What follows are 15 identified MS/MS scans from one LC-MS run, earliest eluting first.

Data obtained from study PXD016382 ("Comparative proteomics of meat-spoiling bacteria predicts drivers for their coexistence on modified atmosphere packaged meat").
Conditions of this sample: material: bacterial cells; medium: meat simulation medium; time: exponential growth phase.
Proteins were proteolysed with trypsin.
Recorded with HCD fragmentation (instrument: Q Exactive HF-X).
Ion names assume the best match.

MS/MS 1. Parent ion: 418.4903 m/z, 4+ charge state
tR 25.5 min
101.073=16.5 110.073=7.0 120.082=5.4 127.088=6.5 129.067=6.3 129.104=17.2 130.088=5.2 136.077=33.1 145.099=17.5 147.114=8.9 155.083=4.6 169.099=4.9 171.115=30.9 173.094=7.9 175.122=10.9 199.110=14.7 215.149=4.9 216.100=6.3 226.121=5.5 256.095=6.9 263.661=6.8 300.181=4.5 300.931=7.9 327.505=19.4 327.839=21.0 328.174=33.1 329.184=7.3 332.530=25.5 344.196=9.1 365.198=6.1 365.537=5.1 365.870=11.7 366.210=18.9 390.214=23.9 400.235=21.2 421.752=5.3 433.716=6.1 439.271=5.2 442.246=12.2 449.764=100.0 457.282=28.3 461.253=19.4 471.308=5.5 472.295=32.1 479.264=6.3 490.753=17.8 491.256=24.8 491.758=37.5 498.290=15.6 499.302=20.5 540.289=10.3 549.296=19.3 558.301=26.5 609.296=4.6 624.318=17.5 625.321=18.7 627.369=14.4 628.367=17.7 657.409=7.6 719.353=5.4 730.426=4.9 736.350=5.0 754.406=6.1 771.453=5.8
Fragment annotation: 101.073: imm Q; 175.122: y1+; 199.110: b2-NH3+; 344.196: b3+; 421.752: y8++; 439.271: b4-H2O+; 457.282: b4+; 472.295: y4+; 479.264: y9++; 549.296: y11-H2O++; 558.301: y11++; 657.409: y6+; 771.453: y7+
Top candidate: KSQIVGTDANGKPVTR, secure
Precursor error: +12.5 ppm; Observed mass: 1669.932 Da

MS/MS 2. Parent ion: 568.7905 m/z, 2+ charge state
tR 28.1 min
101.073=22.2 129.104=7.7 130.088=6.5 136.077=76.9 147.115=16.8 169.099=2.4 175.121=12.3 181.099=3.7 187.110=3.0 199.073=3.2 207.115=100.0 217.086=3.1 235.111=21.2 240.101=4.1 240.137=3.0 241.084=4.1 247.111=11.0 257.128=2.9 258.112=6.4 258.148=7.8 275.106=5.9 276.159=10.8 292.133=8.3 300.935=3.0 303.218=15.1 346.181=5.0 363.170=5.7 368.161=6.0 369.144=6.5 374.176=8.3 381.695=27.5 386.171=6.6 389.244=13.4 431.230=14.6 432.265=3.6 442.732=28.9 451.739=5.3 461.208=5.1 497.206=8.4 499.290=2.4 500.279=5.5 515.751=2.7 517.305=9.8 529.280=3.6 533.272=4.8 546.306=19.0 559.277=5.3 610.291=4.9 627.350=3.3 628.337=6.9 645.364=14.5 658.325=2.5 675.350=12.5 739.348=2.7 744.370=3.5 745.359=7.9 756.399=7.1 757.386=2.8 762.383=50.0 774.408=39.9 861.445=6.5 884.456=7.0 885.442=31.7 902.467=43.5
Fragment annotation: 101.073: imm Q; 129.104: y1-H2O+; 130.088: y1-NH3+; 136.077: imm Y; 147.115: y1+; 207.115: a2+; 235.111: b2+; 240.101: QE-H2O internal; 257.128: QQ internal; 258.112: QE internal; 258.148: y2-H2O+; 276.159: y2+; 292.133: YQ internal; 363.170: b3+; 368.161: QEQ-H2O internal; 386.171: QEQ internal; 389.244: y3+; 442.732: y7-H2O++; 451.739: y7++; 499.290: y4-H2O+; 500.279: y4-NH3+; 517.305: y4+; 533.272: y8++; 627.350: y5-H2O+; 628.337: y5-NH3+; 645.364: y5+; 756.399: y6-H2O+; 757.386: y6-NH3+; 774.408: y6+; 884.456: y7-H2O+; 885.442: y7-NH3+; 902.467: y7+
Top candidate: AYQEQQLEK, secure
Precursor error: +13.6 ppm; Observed mass: 1135.566 Da

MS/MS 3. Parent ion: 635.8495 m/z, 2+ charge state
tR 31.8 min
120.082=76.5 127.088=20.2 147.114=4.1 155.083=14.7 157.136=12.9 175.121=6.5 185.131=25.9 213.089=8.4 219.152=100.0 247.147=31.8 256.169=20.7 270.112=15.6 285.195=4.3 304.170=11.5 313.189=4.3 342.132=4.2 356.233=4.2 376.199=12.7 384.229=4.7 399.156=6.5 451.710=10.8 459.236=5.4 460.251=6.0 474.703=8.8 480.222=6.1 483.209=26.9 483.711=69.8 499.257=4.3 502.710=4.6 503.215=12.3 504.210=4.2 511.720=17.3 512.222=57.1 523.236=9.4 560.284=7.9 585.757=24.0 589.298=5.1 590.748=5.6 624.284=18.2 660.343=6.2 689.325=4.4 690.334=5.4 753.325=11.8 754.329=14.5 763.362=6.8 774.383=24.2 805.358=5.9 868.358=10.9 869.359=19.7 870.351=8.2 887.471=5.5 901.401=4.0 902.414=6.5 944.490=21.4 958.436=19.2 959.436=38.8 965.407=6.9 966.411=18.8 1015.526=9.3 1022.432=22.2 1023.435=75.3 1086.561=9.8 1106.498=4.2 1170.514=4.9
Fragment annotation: 147.114: y1+; 157.136: a2+; 185.131: b2+; 256.169: b3+; 356.233: a5+; 384.229: b5+; 460.251: y4+; 499.257: y10-H2O++; 589.298: y5+; 660.343: y6+; 774.383: y7+; 887.471: y8+; 944.490: y9+; 1015.526: y10+; 1086.561: y11+
Top candidate: LAAAGINAENAQK, secure
Precursor error: +13.2 ppm; Observed mass: 1269.684 Da
Another precursor seems to contribute: VFGPDETM[Oxidation]SNR/2 at m/z 634.79, with 175.121: y1+; 247.147: b2+; 304.170: b3+; 376.199: y3+; 523.236: y4+; 624.284: y5+; 753.325: y6+; 868.358: y7+; 965.407: y8+; 1022.432: y9+

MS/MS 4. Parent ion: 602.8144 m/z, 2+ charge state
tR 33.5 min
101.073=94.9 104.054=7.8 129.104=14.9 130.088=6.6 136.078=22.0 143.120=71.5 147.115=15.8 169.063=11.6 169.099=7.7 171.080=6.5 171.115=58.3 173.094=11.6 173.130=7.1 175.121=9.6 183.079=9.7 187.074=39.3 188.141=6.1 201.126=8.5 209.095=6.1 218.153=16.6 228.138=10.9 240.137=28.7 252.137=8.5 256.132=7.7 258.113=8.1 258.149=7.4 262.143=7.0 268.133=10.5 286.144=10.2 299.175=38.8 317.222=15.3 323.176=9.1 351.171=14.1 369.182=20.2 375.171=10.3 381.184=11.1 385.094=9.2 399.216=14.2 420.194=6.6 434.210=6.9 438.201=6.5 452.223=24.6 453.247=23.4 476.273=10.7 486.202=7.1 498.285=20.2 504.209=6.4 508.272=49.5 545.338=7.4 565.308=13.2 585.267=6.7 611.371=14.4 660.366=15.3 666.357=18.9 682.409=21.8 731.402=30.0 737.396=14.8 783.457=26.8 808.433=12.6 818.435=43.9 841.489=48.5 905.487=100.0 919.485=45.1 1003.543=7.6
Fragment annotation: 129.104: y1-H2O+; 130.088: y1-NH3+; 147.115: y1+; 169.063: b2-H2O+; 187.074: b2+; 201.126: y2-NH3+; 218.153: y2+; 258.149: a3+; 268.133: b3-H2O+; 286.144: b3+; 317.222: y3+; 369.182: b4-H2O+; 545.338: y5+; 660.366: y6+; 731.402: y7+; 818.435: y8+; 919.485: y9+
Top candidate: EGVTSADEVVAK, secure
Precursor error: +13.2 ppm; Observed mass: 1203.614 Da
Another precursor seems to contribute: AVQPAATLAM[Oxidation]SK/2 at m/z 602.33, with 171.115: b2+; 299.175: b3+; 381.184: y3+; 452.223: y4+; 565.308: y5+; 666.357: y6+; 737.396: y7+; 808.433: y8+; 905.487: y9+

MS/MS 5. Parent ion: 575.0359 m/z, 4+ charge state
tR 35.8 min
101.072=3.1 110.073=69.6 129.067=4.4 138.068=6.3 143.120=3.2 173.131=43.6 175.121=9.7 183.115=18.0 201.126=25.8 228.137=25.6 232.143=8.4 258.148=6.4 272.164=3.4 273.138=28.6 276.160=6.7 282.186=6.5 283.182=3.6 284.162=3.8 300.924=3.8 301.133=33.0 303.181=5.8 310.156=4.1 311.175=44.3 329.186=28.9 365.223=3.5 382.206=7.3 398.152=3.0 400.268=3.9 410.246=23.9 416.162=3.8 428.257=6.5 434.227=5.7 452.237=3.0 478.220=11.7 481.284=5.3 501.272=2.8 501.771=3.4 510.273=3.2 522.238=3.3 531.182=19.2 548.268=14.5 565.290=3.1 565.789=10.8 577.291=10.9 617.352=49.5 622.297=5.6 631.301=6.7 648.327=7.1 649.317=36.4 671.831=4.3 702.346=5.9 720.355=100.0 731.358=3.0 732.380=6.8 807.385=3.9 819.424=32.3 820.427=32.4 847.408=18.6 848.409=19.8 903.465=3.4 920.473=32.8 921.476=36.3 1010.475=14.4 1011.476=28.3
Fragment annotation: 110.073: imm H; 173.131: a2+; 183.115: b2-H2O+; 201.126: b2+; 258.148: y2-H2O+; 272.164: TAV internal; 276.160: y2+; 284.162: b3-H2O+; 310.156: TAH internal; 478.220: y4+; 510.273: b5+; 522.238: b10-H2O++; 577.291: y5+; 622.297: b12-H2O++; 631.301: b12++; 648.327: y6+; 671.831: b13-H2O++; 731.358: b14++
Top candidate: SITAHPDSDHLSVTSTAVSDEK, probable
Precursor error: +14.2 ppm; Observed mass: 2296.114 Da
Another precursor seems to contribute: GAVTVATNMAGR/2 at m/z 574.31, with 129.067: b2+; 175.121: y1+; 228.137: b3+; 232.143: y2+; 303.181: y3+; 329.186: b4+; 428.257: b5+; 434.227: y4+; 548.268: y5+; 649.317: y6+; 720.355: y7+; 819.424: y8+; 920.473: y9+

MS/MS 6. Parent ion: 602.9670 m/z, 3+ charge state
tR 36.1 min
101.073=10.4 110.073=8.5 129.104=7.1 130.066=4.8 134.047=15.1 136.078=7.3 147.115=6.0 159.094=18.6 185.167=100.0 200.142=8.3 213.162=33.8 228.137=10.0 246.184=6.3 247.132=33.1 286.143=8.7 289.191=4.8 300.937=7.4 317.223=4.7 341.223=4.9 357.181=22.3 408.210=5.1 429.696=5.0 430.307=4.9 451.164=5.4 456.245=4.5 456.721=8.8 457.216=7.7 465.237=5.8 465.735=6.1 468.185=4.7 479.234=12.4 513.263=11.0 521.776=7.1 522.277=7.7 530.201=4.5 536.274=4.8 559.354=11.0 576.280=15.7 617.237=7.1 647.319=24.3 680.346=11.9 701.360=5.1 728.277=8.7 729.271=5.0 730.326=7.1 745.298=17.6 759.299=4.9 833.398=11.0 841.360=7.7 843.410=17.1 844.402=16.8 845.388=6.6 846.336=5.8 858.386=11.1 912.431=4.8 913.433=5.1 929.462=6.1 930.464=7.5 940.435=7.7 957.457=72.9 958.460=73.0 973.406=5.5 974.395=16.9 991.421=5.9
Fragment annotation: 159.094: imm W; 479.234: b9-NH3++; 576.280: y5+; 647.319: y6+; 701.360: b6+; 833.398: y7+; 957.457: b9-NH3+; 958.460: b9-NH3+ M+1
Top candidate: KENETVATTWANESAR, probable
Precursor error: +13.7 ppm; Observed mass: 1805.879 Da

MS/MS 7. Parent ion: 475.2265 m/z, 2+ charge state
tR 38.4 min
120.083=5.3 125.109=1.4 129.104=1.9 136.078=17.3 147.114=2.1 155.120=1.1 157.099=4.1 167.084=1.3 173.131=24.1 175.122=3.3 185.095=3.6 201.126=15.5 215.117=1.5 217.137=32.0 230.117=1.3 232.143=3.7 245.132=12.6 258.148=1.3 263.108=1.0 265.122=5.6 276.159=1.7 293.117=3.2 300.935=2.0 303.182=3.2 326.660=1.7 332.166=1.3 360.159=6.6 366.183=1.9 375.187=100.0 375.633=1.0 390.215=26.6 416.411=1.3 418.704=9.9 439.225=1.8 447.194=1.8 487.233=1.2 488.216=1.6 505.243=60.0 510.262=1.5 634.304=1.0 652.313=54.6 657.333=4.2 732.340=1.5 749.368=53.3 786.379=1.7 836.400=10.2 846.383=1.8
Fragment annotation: 120.083: imm F; 129.104: y1-H2O+; 136.078: imm Y; 147.114: y1+; 258.148: y2-H2O+; 265.122: a2+; 276.159: y2+; 293.117: b2+; 439.225: y3+; 510.262: y4+; 657.333: y5+; 786.379: y6+
Top candidate: YEFAYEK, probable
Precursor error: +16.4 ppm; Observed mass: 948.438 Da
Another precursor seems to contribute: ISPFDSAGR/2 at m/z 475.25, with 175.122: y1+; 201.126: b2+; 232.143: y2+; 303.182: y3+; 390.215: y4+; 505.243: y5+; 652.313: y6+; 749.368: y7+; 836.400: y8+

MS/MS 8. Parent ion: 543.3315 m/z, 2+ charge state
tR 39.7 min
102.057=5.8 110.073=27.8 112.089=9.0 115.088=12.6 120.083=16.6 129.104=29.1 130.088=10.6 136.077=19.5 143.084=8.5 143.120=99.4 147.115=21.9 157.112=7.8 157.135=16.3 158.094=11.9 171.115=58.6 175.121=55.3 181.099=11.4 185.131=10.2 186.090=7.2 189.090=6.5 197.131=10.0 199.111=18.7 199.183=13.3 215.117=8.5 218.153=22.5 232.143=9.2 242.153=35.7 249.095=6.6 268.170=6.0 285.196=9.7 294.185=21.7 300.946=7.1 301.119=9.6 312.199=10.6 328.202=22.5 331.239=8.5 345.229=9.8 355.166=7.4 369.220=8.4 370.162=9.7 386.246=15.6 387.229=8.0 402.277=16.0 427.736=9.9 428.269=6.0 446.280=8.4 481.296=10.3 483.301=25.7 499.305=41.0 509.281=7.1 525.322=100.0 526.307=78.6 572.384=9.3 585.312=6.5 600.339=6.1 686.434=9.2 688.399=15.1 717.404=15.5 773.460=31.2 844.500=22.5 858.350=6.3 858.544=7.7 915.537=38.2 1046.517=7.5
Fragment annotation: 129.104: y1-H2O+; 130.088: y1-NH3+; 143.120: a2+; 147.115: y1+; 171.115: b2+; 218.153: y2+; 242.153: b3+; 331.239: y3+; 402.277: y4+; 572.384: y6+; 686.434: y7+; 773.460: y8+; 844.500: y9+; 915.537: y10+
Top candidate: GIAASNGIAIAK, probable
Precursor error: +22.4 ppm; Observed mass: 1084.648 Da

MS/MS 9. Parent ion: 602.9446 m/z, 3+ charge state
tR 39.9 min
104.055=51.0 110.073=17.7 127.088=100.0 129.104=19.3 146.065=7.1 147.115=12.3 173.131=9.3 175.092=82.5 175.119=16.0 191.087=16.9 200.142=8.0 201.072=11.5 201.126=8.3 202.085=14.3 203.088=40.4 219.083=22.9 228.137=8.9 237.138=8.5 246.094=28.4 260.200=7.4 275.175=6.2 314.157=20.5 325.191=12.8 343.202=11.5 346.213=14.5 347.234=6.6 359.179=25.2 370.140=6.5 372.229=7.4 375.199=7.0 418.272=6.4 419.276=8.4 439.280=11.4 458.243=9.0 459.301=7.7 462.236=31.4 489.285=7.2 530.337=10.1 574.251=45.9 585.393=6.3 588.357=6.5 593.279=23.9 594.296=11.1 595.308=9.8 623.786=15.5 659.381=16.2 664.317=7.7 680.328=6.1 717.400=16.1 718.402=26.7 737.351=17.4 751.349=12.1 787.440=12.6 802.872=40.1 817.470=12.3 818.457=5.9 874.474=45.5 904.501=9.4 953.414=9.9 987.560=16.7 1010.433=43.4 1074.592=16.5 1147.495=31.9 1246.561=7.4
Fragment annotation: 104.055: imm M; 110.073: imm H; 175.092: a2+; 175.119: y1+; 200.142: NI-CO internal; 203.088: b2+; 228.137: NI internal; 237.138: VH internal; 246.094: MN internal; 359.179: MNI internal; 462.236: y4+; 574.251: y11++; 593.279: y5+; 623.786: y12++; 664.317: y6+; 680.328: y13++; 737.351: y14++; 751.349: y7+; 802.872: y15++; 953.414: y9+; 1010.433: y10+; 1147.495: y11+; 1246.561: y12+
Top candidate: AMMNIVHGSDSAMSAER, secure
Precursor error: +14.4 ppm; Observed mass: 1805.812 Da
Another precursor seems to contribute: MSLSQEALAQK/2 at m/z 603.32, with 147.115: y1+; 219.083: b2+; 275.175: y2+; 346.213: y3+; 459.301: y4+; 530.337: y5+; 659.381: y6+; 787.440: y7+; 874.474: y8+; 987.560: y9+; 1074.592: y10+

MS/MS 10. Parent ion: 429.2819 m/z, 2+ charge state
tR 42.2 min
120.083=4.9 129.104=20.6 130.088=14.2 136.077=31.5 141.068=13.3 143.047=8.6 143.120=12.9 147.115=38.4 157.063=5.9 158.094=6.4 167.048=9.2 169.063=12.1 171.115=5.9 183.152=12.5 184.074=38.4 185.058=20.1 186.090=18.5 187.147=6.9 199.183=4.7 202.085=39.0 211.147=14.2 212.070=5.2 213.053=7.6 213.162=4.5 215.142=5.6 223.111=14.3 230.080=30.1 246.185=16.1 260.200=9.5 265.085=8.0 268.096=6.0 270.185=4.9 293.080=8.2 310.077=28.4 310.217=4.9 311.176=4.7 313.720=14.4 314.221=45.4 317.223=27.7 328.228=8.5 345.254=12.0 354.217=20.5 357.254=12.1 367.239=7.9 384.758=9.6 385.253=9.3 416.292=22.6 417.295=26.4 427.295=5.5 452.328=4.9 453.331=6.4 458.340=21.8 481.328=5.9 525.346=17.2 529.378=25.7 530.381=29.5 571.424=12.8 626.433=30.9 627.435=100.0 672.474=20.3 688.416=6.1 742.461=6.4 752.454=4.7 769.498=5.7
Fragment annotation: 129.104: y1-H2O+; 130.088: y1-NH3+; 147.115: y1+; 158.094: a2+; 169.063: b2-NH3+; 186.090: b2+; 246.185: y2+; 328.228: y3-NH3+; 345.254: y3+; 384.758: y7-H2O++; 385.253: y7-NH3++; 458.340: y4+; 571.424: y5+; 672.474: y6+; 769.498: y7-NH3+
Top candidate: ANTLLVVK, secure
Precursor error: +12.9 ppm; Observed mass: 856.549 Da

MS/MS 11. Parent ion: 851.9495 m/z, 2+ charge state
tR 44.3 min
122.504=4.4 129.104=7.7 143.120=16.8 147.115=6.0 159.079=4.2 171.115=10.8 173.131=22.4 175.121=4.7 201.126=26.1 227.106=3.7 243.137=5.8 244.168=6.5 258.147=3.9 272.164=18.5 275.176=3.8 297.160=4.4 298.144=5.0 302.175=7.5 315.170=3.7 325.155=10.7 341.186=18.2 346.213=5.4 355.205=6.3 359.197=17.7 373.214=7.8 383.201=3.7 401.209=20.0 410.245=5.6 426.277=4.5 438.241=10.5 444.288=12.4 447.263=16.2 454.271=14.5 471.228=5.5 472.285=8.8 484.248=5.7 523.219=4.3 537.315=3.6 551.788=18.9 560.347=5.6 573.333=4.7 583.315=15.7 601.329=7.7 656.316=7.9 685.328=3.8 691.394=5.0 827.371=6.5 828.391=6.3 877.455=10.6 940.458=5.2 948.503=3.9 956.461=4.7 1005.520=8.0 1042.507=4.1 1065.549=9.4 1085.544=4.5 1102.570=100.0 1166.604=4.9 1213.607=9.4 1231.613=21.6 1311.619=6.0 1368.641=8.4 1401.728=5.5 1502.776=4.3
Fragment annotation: 129.104: y1-H2O+; 143.120: GI-CO internal; 147.115: y1+; 159.079: TG internal; 171.115: GI internal; 173.131: a2+; 201.126: b2+; 227.106: EP internal; 243.137: IE internal; 258.147: y2-NH3+; 272.164: TGI internal; 275.176: y2+; 302.175: b3+; 341.186: b4-H2O+; 346.213: y3+; 359.197: b4+; 401.209: TGIE internal; 444.288: a5+; 447.263: y4+; 454.271: b5-H2O+; 472.285: b5+; 551.788: y11++; 560.347: y5+; 573.333: a6+; 583.315: b6-H2O+; 601.329: b6+; 691.394: y6+; 877.455: y8+; 948.503: y9+; 1005.520: y10+; 1085.544: y11-NH3+; 1102.570: y11+; 1213.607: y12-H2O+; 1231.613: y12+; 1401.728: y14+; 1502.776: y15+
Top candidate: TVTGIEPGAGEMITAQK, secure
Precursor error: +13.9 ppm; Observed mass: 1701.884 Da

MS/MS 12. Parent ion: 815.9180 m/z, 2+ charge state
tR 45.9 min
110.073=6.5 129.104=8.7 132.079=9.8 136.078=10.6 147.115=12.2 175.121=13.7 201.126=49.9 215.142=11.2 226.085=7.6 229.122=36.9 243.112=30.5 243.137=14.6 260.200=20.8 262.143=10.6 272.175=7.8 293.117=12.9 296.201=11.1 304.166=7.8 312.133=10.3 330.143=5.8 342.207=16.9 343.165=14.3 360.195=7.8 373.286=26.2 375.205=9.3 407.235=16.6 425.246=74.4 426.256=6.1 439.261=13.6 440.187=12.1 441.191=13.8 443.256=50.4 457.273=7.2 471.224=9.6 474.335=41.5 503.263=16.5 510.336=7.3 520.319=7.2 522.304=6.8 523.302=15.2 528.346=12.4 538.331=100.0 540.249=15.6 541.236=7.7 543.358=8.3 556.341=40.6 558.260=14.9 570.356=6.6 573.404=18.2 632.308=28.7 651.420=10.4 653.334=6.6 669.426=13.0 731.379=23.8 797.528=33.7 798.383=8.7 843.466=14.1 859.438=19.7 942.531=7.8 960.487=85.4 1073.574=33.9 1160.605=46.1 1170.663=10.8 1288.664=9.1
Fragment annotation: 175.121: y1+; 201.126: a2+; 229.122: b2+; 304.166: y2+; 312.133: NQS-H2O internal; 330.143: NQS internal; 343.165: b3+; 375.205: y3+; 471.224: b4+; 503.263: y4+; 540.249: b5-H2O+; 541.236: b5-NH3+; 558.260: b5+; 632.308: y5+; 653.334: b6-H2O+; 731.379: y6+; 859.438: y7+; 960.487: y8+; 1073.574: y9+; 1160.605: y10+; 1288.664: y11+
Top candidate: DINQSITQVEQAER, secure
Precursor error: +15.7 ppm; Observed mass: 1629.821 Da

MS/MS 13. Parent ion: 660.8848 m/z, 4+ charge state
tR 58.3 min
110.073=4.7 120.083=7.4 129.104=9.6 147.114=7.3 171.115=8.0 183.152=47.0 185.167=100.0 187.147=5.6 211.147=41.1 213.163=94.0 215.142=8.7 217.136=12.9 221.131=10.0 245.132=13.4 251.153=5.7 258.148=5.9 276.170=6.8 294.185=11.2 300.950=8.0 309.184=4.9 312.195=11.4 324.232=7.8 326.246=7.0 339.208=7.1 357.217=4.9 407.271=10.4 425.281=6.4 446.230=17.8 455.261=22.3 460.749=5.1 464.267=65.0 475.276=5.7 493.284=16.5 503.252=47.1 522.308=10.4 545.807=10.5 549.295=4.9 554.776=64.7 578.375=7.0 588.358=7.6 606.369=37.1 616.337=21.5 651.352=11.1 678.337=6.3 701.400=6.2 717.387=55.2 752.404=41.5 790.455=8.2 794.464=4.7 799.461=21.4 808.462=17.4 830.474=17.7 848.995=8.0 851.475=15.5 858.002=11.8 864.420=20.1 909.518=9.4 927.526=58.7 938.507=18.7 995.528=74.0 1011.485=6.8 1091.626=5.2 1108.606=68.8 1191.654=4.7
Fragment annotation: 110.073: imm H; 129.104: y1-H2O+; 147.114: y1+; 215.142: a2+; 294.185: PLT-H2O internal; 312.195: PLT internal; 324.232: PII internal; 425.281: PIIT internal; 446.230: y4+; 455.261: y9-H2O++; 464.267: y9++; 475.276: b4-H2O+; 493.284: b4+; 503.252: y5+; 578.375: a5+; 588.358: b5-H2O+; 606.369: b5+; 616.337: y6+; 717.387: y7+; 790.455: b7+; 799.461: b15-NH3++; 830.474: y8+; 848.995: b16-NH3++; 909.518: y9-H2O+; 927.526: y9+
Top candidate: ELLHLPSTNGKPIITVPLTLGPSDK, probable
Precursor error: +7.7 ppm; Observed mass: 2639.510 Da
Another precursor seems to contribute: LVIGSVTEFVTR/2 at m/z 660.89, with 213.163: b2+; 276.170: y2+; 326.246: b3+; 522.308: y4+; 651.352: y5+; 752.404: y6+; 851.475: y7+; 938.507: y8+; 995.528: y9+

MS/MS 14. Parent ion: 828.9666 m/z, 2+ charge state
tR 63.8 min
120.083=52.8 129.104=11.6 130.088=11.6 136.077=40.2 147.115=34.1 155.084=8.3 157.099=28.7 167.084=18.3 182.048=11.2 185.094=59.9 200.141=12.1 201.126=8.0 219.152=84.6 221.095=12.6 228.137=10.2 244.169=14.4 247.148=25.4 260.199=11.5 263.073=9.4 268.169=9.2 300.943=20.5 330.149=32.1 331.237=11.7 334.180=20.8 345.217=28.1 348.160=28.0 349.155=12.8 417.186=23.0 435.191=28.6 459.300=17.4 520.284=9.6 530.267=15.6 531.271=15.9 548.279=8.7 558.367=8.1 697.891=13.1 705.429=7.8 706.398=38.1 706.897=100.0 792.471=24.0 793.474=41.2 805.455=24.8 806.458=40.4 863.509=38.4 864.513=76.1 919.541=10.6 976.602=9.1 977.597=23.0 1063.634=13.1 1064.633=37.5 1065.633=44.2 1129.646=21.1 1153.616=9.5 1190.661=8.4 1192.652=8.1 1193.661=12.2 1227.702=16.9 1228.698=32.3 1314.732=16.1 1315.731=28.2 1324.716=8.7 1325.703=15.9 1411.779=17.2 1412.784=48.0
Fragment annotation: 120.083: imm F; 129.104: y1-H2O+; 130.088: y1-NH3+; 136.077: imm Y; 147.115: y1+; 219.152: a2+; 247.148: b2+; 260.199: y2+; 330.149: PSY-H2O internal; 331.237: y3+; 334.180: SFV internal; 348.160: PSY internal; 435.191: PSYS internal; 459.300: y4+; 548.279: PSYSI internal; 558.367: y5+; 705.429: y6+; 792.471: y7+; 863.509: y8+; 976.602: y9+; 1063.634: y10+
Top candidate: FVPSYSIASFVQAIK, secure
Precursor error: +15.9 ppm; Observed mass: 1655.919 Da

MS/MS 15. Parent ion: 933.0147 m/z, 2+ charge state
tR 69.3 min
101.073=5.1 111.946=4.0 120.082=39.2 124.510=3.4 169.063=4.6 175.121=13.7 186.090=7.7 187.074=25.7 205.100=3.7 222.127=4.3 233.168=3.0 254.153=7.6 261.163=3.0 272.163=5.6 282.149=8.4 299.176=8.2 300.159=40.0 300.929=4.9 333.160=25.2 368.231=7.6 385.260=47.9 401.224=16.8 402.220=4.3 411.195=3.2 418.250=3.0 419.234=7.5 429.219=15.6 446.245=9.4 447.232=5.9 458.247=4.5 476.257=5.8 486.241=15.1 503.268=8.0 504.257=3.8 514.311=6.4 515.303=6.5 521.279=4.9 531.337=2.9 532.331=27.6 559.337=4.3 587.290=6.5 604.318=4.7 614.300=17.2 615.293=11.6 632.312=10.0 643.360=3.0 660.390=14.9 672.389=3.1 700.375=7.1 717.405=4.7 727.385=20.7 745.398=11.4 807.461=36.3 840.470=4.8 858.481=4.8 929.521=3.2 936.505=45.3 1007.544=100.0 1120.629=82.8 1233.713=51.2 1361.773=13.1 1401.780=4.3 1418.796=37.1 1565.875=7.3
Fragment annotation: 101.073: imm Q; 120.082: imm F; 169.063: b2-H2O+; 175.121: y1+; 186.090: GQ internal; 187.074: b2+; 205.100: FG internal; 233.168: LF-CO internal; 261.163: LF internal; 272.163: a3+; 282.149: b3-H2O+; 299.176: GQL internal; 300.159: b3+; 333.160: FGQ internal; 368.231: y3-NH3+; 385.260: y3+; 419.234: a4+; 429.219: b4-H2O+; 446.245: LFGQ internal; 447.232: b4+; 476.257: a5+; 486.241: b5-H2O+; 504.257: b5+; 515.303: y4-NH3+; 532.331: y4+; 604.318: a6+; 614.300: b6-H2O+; 632.312: b6+; 643.360: y5-NH3+; 660.390: y5+; 672.389: y11-H2O++; 717.405: a7+; 727.385: b7-H2O+; 745.398: b7+; 807.461: y6+; 840.470: b8-H2O+; 858.481: b8+; 929.521: b9+; 936.505: y7+; 1007.544: y8+; 1120.629: y9+; 1233.713: y10+; 1361.773: y11+; 1401.780: y12-NH3+; 1418.796: y12+; 1565.875: y13+
Top candidate: EGLFGQLLAEFQFPIR, secure
Precursor error: +14.2 ppm; Observed mass: 1864.015 Da